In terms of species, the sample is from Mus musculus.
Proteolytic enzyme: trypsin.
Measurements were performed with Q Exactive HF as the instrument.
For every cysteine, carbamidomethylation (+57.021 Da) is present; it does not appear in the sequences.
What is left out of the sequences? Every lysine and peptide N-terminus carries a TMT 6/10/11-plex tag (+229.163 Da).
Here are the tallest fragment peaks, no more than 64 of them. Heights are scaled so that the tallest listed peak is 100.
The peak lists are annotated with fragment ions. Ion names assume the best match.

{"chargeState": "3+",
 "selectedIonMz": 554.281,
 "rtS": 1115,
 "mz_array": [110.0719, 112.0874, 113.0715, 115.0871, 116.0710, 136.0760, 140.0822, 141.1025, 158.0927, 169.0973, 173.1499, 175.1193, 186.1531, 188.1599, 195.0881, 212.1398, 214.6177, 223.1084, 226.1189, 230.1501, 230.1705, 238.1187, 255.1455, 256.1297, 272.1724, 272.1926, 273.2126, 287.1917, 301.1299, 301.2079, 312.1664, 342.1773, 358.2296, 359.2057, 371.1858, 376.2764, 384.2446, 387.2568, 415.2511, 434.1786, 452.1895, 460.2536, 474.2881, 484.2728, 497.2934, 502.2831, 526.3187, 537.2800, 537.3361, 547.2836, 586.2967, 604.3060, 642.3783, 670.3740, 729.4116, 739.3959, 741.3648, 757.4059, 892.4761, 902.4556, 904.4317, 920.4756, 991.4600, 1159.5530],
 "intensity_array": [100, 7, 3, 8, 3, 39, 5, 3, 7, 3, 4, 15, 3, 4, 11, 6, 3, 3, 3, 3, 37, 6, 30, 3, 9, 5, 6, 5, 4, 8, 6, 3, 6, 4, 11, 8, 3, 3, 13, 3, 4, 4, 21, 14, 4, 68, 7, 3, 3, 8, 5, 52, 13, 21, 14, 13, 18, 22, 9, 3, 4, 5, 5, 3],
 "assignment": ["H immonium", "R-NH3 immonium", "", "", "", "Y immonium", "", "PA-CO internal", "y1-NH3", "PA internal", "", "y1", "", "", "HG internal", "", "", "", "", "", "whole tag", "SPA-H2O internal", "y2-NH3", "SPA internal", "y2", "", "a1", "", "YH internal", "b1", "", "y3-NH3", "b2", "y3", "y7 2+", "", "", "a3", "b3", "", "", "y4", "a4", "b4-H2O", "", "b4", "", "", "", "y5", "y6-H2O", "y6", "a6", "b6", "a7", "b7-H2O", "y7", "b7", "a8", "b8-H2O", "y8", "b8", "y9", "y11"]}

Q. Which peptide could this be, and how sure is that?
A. AGGSPASYHGSTSPR
Estimated confidence: very strong

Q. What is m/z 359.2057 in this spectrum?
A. What appears at m/z 359.2057 is y3, namely the last 3 residues (SPR), charge 1+.

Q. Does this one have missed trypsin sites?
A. The peptide contains none.

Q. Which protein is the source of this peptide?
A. Epsin-2 (Epn2, Q8CHU3), residues 189 to 203.

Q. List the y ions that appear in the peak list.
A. y1, y2, y3, y4, y5, y6, y7, y8, y9 and y11.